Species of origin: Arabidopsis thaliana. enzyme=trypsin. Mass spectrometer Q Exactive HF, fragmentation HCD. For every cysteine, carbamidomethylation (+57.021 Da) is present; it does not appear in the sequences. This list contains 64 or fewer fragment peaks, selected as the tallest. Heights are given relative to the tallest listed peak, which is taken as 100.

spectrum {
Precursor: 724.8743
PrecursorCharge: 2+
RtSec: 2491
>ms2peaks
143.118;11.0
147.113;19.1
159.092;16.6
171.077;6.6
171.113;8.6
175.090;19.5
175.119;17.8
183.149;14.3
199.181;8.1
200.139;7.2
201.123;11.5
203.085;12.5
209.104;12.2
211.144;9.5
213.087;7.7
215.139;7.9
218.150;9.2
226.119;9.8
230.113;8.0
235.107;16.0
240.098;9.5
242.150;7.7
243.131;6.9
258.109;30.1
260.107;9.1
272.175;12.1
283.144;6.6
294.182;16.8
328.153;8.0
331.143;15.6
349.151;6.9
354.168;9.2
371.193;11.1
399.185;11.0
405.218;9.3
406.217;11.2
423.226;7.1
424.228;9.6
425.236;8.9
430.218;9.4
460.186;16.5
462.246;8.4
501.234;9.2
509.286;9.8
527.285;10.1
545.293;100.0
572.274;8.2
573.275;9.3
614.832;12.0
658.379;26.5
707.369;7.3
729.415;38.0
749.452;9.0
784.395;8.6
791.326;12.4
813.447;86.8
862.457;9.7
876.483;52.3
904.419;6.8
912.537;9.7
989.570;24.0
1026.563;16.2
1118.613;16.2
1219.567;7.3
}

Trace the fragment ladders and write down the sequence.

Precursor: m/z 724.8743; charge: 2+; neutral mass: 1447.734 Da.

Series: y; read from: C-terminus; start: water plus a proton (19.018):
y1 147.113: +128.095 = K
y2 218.150: +71.037 = A
y ion 545.293: +327.143 = an unassigned stretch
y ion 658.379: +113.086 = L/I
y ion 729.415: +71.036 = A
y ion 876.483: +147.068 = F
y ion 989.570: +113.087 = L/I
y ion 1118.613: +129.043 = E
Delta mass, final y ion to intact peptide (MH+): 330.13 = an unassigned stretch

In the b series, reading runs from the N-terminus and begins at a proton (1.007):
b2 203.085: +202.078 = a gap, perhaps A + M, or D + S, or T + T
b3 331.143: +128.058 = Q
b4 460.186: +129.043 = E
b5 573.275: +113.089 = L/I

What the steps support is {202.078}QELFAL{327.143}AK; they leave the rest open. Leu and Ile weigh the same, so both are written L.

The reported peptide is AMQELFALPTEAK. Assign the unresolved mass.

202.078: AM, 202.078 by calculation
327.143: PTE, 327.143 by calculation
Total: 1447.738 Da calculated, 1447.734 Da from the precursor.

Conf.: good
Peak annotations: 147.11 y1+, 175.09 a2+, 183.15 int LP-CO, 200.14 y2-H2O+, 201.12 y2-NH3+, 203.09 b2+, 211.14 int LP, 218.15 y2+, 230.11 int QE-CO, 240.10 int QE-H2O, 258.11 int QE, 260.11 int MQ, 328.15 int PTE, 331.14 b3+, 371.19 int QEL, 399.19 int PTEA, 460.19 b4+, 527.29 y5-H2O+, 545.29 y5+, 573.28 b5+, 614.83 y11-H2O++, 658.38 y6+, 729.42 y7+, 876.48 y8+, 989.57 y9+, 1118.61 y10+